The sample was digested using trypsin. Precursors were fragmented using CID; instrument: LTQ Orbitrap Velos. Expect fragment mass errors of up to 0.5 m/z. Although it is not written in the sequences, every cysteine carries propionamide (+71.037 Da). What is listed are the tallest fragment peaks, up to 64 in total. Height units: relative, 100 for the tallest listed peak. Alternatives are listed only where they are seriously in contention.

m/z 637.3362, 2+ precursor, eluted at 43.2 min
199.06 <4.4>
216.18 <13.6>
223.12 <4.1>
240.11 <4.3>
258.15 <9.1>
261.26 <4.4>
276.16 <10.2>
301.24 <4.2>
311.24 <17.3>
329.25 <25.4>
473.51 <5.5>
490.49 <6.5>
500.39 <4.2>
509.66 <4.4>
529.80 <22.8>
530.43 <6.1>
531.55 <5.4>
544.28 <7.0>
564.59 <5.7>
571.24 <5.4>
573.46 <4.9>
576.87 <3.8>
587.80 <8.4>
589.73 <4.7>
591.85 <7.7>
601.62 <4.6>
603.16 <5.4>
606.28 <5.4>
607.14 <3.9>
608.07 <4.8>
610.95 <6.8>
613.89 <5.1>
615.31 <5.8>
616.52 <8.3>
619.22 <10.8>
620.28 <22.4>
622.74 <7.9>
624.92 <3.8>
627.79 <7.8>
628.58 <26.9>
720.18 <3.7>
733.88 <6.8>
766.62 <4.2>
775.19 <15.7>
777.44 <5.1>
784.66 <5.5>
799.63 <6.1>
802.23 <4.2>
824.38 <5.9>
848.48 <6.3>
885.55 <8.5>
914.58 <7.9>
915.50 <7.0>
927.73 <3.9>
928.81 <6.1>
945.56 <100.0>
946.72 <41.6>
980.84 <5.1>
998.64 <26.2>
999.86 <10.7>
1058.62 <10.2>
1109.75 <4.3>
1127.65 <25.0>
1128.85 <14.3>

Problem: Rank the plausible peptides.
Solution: NTLPTKETIEQ, probability 99%

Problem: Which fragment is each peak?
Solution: 199.06 is b2-NH3, 216.18 is b2, 258.15 is y2-H2O, 276.16 is y2, 301.24 is a3, 311.24 is b3-H2O, 329.25 is b3, 529.80 is y9^2, 619.22 is y5, 628.58 is precursor-H2O^2, 848.48 is y7, 885.55 is b8, 945.56 is y8, 946.72 is y8 13C, 998.64 is b9, 1058.62 is y9, 1127.65 is b10

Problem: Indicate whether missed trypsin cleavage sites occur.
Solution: Cleavage was missed after K6, for a total of 1.

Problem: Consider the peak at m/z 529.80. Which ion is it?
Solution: m/z 529.80 is labelled y9^2, which refers to the last 9 residues (LPTKETIEQ), charge 2+.

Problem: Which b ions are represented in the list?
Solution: b2, b3, b8, b9 and b10.

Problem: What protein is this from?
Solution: Thymosin beta-10 (TMSB10, P63313), residues 27 to 37.